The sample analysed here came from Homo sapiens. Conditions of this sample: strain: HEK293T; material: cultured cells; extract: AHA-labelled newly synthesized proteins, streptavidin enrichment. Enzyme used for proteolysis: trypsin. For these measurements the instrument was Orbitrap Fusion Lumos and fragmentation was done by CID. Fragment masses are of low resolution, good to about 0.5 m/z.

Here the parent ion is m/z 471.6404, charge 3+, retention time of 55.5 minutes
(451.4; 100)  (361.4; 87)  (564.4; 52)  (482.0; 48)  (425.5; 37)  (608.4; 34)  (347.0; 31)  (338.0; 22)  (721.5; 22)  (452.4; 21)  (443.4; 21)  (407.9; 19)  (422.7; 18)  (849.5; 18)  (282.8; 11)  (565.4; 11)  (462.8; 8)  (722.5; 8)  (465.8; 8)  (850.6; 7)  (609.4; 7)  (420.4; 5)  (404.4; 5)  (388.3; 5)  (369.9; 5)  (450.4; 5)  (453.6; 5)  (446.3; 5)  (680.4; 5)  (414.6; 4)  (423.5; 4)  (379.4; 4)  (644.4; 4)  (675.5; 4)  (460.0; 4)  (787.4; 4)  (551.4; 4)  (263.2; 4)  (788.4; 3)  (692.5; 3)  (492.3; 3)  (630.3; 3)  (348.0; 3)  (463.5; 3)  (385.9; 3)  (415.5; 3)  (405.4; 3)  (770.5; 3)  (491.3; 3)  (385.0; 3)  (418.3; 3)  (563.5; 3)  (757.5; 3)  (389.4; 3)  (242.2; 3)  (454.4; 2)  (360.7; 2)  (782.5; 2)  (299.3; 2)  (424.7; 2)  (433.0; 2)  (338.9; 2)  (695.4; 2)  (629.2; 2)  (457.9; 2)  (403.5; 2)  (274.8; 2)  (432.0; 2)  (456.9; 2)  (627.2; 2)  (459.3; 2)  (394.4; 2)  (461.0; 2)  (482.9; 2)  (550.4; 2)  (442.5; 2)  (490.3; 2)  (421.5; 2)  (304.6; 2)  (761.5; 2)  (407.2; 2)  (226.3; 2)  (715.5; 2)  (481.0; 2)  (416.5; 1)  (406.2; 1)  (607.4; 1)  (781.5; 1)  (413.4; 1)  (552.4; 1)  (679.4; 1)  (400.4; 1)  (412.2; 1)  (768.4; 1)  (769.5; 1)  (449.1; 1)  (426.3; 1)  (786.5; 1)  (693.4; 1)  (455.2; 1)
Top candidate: [+304.2071]-VFGIQLK[+304.2071] (prob. 95%)
Elemental formula: C55[13C]14H115N11[15N]4O15
Calculated mass: 1411.9048 Da
Explained intensity: 65%
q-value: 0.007
Fragment annotation:
451.4 → y1
361.4 → b4²⁺
564.4 → y2
482.0 → b6²⁺
425.5 → b5²⁺
608.4 → b3
347.0 → y3²⁺
721.5 → b4
452.4 → y1 iso1
849.5 → b5
282.8 → y2²⁺
565.4 → y2 iso1
722.5 → b4 iso1
850.6 → b5 iso1
609.4 → b3 iso1
404.4 → b1
675.5 → y3-NH3
551.4 → b2
692.5 → y3
552.4 → b2 iso1
693.4 → y3 iso1